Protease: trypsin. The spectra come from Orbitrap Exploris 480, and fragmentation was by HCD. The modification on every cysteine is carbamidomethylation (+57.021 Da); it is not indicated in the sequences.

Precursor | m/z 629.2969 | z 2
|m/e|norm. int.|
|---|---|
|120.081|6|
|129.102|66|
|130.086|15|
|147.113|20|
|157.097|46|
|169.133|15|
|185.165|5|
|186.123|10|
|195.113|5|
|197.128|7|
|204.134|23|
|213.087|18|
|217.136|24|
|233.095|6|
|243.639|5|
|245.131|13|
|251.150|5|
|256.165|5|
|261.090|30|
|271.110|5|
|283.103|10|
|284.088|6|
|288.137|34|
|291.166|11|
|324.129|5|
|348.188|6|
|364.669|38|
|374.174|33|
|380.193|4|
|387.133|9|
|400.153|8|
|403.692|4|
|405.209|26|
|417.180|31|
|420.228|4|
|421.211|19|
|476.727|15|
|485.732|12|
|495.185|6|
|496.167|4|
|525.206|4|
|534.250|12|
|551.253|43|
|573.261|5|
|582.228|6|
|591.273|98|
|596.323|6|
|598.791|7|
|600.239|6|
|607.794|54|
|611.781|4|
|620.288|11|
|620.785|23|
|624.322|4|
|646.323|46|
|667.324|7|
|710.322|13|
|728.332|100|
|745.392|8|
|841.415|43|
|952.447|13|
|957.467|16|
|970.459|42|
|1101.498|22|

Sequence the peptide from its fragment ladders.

Precursor neutral mass is 1256.579 Da (m/z 629.2969, charge state 2+).

y series from the C-terminal end, starting value H2O + H+ (19.018):
y1 147.113: +128.095 = K
y2 204.134: +57.021 = G
y3 291.166: +87.032 = S
y4 348.188: +57.022 = G
y5 405.209: +57.021 = G
y6 534.250: +129.041 = E
y7 591.273: +57.023 = G
y8 728.332: +137.059 = H
y9 841.415: +113.083 = L/I
y10 970.459: +129.044 = E
y11 1101.498: +131.039 = M
What is left from the last y ion to MH+: 156.09 = a mass that would fit R, or G + V

Reading from the N-terminal end, the b series starts at a proton (1.007):
b(n) 157.097: +156.090 = a mass that would fit R, or G + V
b(n) 288.137: +131.040 = M
b(n) 417.180: +129.043 = E
b(n) 667.324: +250.144 = a mass that would fit H + L/I

Together the steps give <gap 156.090>MELHGEGGSGK, with each open stretch written as its mass. L stands for leucine or isoleucine, which have the same mass.

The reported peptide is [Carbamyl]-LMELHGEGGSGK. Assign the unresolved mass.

[Carbamyl]-L weighs 156.090, for the gap of 156.090.
Its calculated mass is 1256.582 Da, and the precursor gives 1256.579.

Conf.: 0.90
Fragment matches:
ion	m/z
y8	728.332
y7	591.273
a1	129.102
b1	157.097
y11++	551.253
y9	841.415
y10	970.459
y8++	364.669
b2	288.137
int(MEL)	374.174
b3	417.180
int(ME)	261.090
y5	405.209
p-NH3++	620.785
y2	204.134
y11	1101.498
y1	147.113
y9++	421.211
y10-H2O++	476.727
y1-NH3	130.086
y8-H2O	710.322
y10-H2O	952.447
y6	534.250
y10++	485.732
y3	291.166
p-H2O++	620.288
y2-H2O	186.123
b5	667.324
int(ME-CO)	233.095
y4	348.188
y7-H2O	573.261
int(LH)	251.150
int(HGE)	324.129
int(ELH)	380.193